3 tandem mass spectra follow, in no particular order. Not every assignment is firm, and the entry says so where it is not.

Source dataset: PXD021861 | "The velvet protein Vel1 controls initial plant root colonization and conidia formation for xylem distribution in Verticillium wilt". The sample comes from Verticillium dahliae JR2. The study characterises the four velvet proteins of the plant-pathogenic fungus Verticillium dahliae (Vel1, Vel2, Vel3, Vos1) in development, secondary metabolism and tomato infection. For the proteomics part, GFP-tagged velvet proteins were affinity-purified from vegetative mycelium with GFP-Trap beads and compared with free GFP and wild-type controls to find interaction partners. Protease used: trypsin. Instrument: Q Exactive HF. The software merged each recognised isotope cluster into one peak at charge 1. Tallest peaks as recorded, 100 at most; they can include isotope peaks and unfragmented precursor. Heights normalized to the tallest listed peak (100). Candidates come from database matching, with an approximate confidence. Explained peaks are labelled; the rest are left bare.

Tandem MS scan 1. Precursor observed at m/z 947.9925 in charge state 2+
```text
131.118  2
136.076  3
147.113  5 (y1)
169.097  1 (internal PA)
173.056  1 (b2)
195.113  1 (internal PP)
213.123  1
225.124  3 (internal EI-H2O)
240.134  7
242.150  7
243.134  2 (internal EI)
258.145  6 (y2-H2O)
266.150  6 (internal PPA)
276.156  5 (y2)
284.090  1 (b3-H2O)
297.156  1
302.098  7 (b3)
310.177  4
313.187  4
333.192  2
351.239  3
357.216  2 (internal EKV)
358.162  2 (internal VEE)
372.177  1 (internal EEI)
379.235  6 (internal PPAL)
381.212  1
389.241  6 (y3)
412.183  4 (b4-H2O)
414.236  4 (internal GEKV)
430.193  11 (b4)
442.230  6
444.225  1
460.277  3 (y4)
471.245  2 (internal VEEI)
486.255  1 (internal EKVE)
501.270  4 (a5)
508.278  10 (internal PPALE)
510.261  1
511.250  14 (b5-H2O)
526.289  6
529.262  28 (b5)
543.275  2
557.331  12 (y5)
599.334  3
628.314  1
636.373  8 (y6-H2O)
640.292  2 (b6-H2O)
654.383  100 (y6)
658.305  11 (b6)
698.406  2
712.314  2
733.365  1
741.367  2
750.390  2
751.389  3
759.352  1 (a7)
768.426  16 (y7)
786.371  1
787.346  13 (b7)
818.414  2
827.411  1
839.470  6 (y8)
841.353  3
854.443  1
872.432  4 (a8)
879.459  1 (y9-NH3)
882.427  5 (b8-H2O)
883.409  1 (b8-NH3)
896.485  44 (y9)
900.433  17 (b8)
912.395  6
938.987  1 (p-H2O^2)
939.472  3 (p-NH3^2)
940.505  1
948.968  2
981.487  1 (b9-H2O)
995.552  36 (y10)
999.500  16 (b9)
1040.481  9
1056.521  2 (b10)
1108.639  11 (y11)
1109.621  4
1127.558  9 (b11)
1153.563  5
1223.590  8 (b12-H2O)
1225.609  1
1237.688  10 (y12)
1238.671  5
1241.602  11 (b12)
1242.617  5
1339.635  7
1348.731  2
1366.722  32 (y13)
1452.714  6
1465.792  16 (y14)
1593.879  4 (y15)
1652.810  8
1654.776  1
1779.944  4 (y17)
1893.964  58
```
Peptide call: DGEKVEEIVGANPPALEK
Est. probability: 0.99
Runners-up: none close
Formula: C82H135N21O30
Calculated monoisotopic mass: 1893.9684 Da
Precursor mass error: +1.1 ppm
Species: Verticillium dahliae
Neutral mass: 1893.970 Da

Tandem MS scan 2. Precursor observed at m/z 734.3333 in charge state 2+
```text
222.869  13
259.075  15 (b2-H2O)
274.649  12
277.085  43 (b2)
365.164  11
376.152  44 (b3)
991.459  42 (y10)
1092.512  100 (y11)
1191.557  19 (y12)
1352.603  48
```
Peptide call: M(+15.99)EVTGGAGSVC(+57.02)VER
Est. probability: 0.60
Runners-up: something else (0.40)
Neutral mass: 1466.652 Da

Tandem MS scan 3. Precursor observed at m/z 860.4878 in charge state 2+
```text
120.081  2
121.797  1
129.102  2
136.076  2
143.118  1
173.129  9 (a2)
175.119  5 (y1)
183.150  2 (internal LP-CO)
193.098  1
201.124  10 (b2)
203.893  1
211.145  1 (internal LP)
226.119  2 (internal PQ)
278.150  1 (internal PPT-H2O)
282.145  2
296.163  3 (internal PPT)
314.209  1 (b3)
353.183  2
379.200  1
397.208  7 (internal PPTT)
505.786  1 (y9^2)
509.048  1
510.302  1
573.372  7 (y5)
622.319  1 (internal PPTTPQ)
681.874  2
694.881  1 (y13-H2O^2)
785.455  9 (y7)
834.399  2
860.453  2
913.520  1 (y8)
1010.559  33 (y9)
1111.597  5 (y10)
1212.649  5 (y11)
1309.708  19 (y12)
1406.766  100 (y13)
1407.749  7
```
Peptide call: SLLPPTTPQPDATLLR
Est. probability: 0.99
Runners-up: none close
Formula: C77H130N20O24
Calculated monoisotopic mass: 1718.9567 Da
Precursor mass error: +2.5 ppm
Neutral mass: 1718.961 Da